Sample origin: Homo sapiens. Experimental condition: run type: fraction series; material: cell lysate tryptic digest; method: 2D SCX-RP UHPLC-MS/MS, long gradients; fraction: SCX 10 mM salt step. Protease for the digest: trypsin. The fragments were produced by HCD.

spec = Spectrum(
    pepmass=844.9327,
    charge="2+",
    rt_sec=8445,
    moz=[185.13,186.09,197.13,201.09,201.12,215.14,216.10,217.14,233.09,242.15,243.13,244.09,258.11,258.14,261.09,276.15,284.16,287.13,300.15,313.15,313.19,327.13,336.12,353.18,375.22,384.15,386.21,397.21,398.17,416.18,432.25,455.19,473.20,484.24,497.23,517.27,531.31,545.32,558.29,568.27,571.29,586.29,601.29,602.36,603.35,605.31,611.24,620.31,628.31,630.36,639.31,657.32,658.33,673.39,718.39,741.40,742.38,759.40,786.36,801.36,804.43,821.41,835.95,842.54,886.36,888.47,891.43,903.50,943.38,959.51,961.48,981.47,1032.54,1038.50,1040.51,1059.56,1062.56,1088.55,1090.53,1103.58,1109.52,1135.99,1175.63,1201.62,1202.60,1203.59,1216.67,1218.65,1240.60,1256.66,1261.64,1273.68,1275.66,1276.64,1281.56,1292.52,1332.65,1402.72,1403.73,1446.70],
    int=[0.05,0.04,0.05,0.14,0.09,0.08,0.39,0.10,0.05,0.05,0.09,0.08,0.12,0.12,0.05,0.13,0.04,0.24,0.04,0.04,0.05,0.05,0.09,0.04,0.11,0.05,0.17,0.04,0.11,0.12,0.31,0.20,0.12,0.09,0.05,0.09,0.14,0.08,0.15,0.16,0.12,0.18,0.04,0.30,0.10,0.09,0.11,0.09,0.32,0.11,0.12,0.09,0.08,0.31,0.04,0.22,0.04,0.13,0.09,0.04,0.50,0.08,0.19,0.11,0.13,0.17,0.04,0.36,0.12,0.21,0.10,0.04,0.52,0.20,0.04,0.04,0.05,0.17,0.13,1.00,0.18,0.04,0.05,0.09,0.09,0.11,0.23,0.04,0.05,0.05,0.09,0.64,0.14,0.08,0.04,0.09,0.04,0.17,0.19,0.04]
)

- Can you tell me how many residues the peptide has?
  Peptide length = 18 residues.

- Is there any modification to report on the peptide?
  Yes - deamidation on Q5.

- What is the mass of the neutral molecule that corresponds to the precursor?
  Computed: 1687.851 Da. Method: (m/z − 1.00728) × 2.

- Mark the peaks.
  internal LA 185.13, internal AQ[Deamidated] 201.09, b3+ 216.10, internal GLA 242.15, internal AQ[Deamidated]G 258.11, y2-H2O+ 258.14, y2+ 276.15, b4+ 287.13, internal Q[Deamidated]GL 300.15, y3+ 375.22, b5-H2O+ 398.17, b5+ 416.18, y4+ 432.25, b6-H2O+ 455.19, b6+ 473.20, y5+ 545.32, a7+ 558.29, b7-H2O+ 568.27, b7+ 586.29, y6+ 602.36, b8-H2O+ 639.31, b8+ 657.32, y7+ 673.39, b9+ 786.36, y8+ 804.43, y9+ 903.50, y10+ 1032.54, y11+ 1103.58, y12+ 1216.67, b14-NH3+ 1240.60, y13-NH3+ 1256.66, y13+ 1273.68, y14+ 1402.72, y14+ M+1 1403.73

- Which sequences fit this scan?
  SGAAQ[Deamidated]GLAEVMAGLGVEK
Estimated probability: 0.99

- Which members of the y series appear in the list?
  y2, y3, y4, y5, y6, y7, y8, y9, y10, y11, y12, y13 and y14.

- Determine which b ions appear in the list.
  b3, b4, b5, b6, b7, b8 and b9.